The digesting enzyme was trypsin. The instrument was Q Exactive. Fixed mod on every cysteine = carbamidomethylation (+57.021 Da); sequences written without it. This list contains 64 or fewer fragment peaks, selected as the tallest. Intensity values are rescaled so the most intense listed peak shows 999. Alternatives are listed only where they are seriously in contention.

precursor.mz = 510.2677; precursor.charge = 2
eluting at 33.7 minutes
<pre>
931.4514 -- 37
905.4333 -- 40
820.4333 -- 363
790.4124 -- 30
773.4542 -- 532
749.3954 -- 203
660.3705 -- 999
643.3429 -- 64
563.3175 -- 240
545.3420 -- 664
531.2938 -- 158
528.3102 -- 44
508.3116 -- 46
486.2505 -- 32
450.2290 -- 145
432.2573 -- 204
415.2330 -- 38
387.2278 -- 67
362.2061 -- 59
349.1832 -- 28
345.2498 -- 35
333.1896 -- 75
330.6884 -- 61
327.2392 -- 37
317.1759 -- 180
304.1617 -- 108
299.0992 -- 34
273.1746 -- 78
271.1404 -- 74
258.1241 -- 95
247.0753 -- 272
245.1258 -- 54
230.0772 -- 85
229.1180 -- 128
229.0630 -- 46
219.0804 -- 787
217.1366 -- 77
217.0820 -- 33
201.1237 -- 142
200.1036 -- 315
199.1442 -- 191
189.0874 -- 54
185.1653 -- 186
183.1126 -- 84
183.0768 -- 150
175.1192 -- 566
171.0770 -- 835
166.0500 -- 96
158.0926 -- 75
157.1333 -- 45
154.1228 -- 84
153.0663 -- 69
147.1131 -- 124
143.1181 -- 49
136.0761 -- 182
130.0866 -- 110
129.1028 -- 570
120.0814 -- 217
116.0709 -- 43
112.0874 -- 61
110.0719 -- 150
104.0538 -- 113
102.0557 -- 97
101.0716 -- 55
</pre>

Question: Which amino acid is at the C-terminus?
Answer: Arginine, symbol R.

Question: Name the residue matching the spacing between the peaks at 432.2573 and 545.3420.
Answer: It works out to 113.0847, which fits leucine or isoleucine (L/I) (residue mass 113.0841).

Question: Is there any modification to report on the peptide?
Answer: None.

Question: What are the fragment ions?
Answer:
  175.1192 y1
  304.1617 y2
  432.2573 y3
  545.3420 y4
  273.1746 y4++
  660.3705 y5
  330.6884 y5++
  773.4542 y6
  387.2278 y6++
  247.0753 b2
  158.0926 y1-NH3
  415.2330 y3-NH3
  528.3102 y4-NH3
  643.3429 y5-NH3
  229.0630 b2-H2O
  219.0804 a2
  201.1237 internal-ID-CO
  229.1180 internal-ID
  102.0557 Imm-E
  104.0538 Imm-M
  112.0874 Imm-R-NH3

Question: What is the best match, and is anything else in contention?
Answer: DMIDLKER (90%)

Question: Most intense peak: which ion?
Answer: mz=660.3705; ion=y5; description=the last 5 residues (DLKER), charge 1+

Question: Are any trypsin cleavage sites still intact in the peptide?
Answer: 1, on the C-terminal side of K6.